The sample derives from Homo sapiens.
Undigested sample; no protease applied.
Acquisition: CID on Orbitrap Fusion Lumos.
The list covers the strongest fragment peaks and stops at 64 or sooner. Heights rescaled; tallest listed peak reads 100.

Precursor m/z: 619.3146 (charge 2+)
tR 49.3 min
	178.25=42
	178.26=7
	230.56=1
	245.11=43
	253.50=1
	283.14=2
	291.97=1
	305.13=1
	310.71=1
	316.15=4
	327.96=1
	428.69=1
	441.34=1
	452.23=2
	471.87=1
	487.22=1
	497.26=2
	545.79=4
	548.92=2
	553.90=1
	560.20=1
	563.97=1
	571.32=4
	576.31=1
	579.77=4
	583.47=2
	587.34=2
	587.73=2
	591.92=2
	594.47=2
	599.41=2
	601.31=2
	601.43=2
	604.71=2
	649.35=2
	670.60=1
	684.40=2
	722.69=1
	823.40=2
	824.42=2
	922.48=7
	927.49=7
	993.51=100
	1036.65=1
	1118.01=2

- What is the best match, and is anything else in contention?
  #1 FYNELRVAPE [confident, 99%]

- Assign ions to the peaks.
  245.11: y2; 283.14: a2; 316.15: y3; 497.26: b8++; 545.79: b9++; 571.32: y5; 684.40: y6; 823.40: b6; 922.48: b7; 927.49: y8; 993.51: b8

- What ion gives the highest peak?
  m/z 993.51 is b8: the first 8 residues (FYNELRVA), charge 1+.